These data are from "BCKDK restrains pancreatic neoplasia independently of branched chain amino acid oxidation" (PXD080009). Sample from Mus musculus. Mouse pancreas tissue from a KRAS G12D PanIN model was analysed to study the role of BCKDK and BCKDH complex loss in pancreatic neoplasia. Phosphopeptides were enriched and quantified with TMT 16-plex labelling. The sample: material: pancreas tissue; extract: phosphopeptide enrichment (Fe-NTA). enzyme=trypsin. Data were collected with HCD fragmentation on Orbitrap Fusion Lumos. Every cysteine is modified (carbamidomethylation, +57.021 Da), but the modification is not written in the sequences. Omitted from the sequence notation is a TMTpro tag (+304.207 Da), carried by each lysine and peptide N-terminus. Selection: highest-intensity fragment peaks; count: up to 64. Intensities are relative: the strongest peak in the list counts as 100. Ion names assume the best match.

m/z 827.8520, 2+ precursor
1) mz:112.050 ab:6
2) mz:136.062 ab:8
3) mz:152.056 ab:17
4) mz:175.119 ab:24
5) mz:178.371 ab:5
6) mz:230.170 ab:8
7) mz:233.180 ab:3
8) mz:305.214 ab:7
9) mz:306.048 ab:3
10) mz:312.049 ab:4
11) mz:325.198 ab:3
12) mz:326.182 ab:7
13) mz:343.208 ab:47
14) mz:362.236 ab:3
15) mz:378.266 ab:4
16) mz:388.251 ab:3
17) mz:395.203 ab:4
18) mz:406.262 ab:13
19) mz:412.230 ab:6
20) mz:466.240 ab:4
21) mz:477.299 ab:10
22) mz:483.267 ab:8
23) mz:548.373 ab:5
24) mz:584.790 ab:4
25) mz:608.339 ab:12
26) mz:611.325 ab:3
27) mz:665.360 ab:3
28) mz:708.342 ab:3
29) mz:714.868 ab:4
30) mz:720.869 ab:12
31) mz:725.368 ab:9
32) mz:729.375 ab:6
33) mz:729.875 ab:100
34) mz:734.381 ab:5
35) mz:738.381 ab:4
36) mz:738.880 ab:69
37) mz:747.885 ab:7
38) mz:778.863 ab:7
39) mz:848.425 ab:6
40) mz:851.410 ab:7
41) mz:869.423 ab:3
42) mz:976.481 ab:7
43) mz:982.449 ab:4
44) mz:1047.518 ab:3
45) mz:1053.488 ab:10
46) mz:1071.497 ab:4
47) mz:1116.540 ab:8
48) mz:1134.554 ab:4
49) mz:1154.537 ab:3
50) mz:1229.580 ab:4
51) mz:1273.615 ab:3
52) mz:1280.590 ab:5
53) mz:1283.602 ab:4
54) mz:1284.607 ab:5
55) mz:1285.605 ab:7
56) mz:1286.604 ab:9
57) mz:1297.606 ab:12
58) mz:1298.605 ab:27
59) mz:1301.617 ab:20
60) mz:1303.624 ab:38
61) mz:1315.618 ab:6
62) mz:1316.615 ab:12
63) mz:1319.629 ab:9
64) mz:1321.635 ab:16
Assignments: [(175.12, "y1"), (343.21, "y3"), (406.26, "b1"), (477.30, "b2"), (608.34, "b3"), (665.36, "b4"), (325.20, "y3-H2O"), (326.18, "y3-NH3"), (412.23, "y4-H3PO4"), (483.27, "y5-H3PO4"), (611.33, "y6-H3PO4"), (725.37, "y7-H3PO4"), (734.38, "b5-H3PO4"), (848.43, "b6-H3PO4"), (976.48, "b7-H3PO4"), (1047.52, "b8-H3PO4"), (378.27, "a1"), (778.86, "precursor-H3PO4^2"), (305.21, "intact tag")]
Shortlist:
#1 TAMGS(+79.97)NQAS(+79.97)PAR [high]
Theoretical neutral mass: 1653.6908 Da
Precursor error: -0.8 ppm
Intensity explained: 27%
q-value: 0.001
Observed mass: 1653.689 Da
Order not fixed by the main ion series: S5-S9, P10-A11